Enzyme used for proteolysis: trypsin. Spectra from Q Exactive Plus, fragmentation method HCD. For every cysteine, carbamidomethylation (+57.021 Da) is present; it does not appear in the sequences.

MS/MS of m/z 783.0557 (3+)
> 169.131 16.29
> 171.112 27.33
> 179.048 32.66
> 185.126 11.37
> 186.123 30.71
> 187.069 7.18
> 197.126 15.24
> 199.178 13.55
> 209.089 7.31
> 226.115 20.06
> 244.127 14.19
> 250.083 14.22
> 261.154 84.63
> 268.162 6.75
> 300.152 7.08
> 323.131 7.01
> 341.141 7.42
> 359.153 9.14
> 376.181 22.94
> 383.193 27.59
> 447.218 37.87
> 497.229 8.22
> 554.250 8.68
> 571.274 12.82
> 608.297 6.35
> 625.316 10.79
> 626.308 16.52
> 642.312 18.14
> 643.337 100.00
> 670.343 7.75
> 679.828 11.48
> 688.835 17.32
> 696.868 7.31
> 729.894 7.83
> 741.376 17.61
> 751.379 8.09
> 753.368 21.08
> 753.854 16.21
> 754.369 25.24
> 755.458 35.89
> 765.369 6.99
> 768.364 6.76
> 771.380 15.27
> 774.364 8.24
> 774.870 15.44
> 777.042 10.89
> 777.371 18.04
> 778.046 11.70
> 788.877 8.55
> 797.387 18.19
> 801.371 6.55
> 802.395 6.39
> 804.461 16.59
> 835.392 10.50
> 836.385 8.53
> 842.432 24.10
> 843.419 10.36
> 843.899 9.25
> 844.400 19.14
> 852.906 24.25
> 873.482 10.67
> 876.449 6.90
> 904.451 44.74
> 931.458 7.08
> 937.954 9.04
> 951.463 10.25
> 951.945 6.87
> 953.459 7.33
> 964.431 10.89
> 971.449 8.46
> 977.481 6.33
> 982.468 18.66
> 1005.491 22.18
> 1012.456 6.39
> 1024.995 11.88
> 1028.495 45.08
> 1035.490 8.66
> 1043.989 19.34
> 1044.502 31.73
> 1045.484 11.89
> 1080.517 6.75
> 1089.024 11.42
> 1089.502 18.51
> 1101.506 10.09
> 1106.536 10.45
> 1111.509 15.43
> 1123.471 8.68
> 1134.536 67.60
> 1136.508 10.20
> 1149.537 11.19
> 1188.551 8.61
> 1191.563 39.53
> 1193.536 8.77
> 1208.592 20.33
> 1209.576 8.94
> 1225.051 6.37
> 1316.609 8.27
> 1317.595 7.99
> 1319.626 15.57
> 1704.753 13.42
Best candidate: GIEAN[Deamidated]RVYTEGKGEAQPVADNK (95%)
Calculated monoisotopic mass: 2346.1452 Da; Precursor mass error: +0.0 ppm; Intensity explained: 60%; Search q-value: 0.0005; Precursor neutral mass: 2346.145 Da
Identified fragments:
m/z 261.154: y2
m/z 376.181: y3
m/z 447.218: y4
m/z 643.337: y6
m/z 842.432: y8
m/z 1028.495: y10
m/z 931.458: y17++
m/z 1089.024: y20++
m/z 171.112: b2
m/z 300.152: b3
m/z 642.312: b6
m/z 741.376: b7
m/z 904.451: b8
m/z 1005.491: b9
m/z 1134.536: b10
m/z 1191.563: b11
m/z 688.835: b13++
m/z 753.368: b14++
m/z 788.877: b15++
m/z 852.906: b16++
m/z 1043.989: b20++
m/z 244.127: y2-NH3
m/z 359.153: y3-NH3
m/z 625.316: y6-H2O
m/z 626.308: y6-NH3
m/z 754.369: y7-NH3
m/z 953.459: y9-H2O
m/z 1080.517: y20-NH3++
m/z 679.828: b13-H2O++
m/z 843.899: b16-H2O++
m/z 844.400: b16-NH3++
m/z 977.481: b19-H2O++
m/z 1035.490: b20-NH3++
m/z 876.449: a8
m/z 1106.536: a10
m/z 777.042: precursor-H2O+++
m/z 777.371: precursor-NH3+++
m/z 169.131: internal-PV-CO
m/z 186.123: internal-GK
m/z 187.069: internal-AN[Deamidated]
m/z 197.126: internal-PV
m/z 226.115: internal-QP
m/z 268.162: internal-PVA
m/z 383.193: internal-PVAD
m/z 497.229: internal-PVADN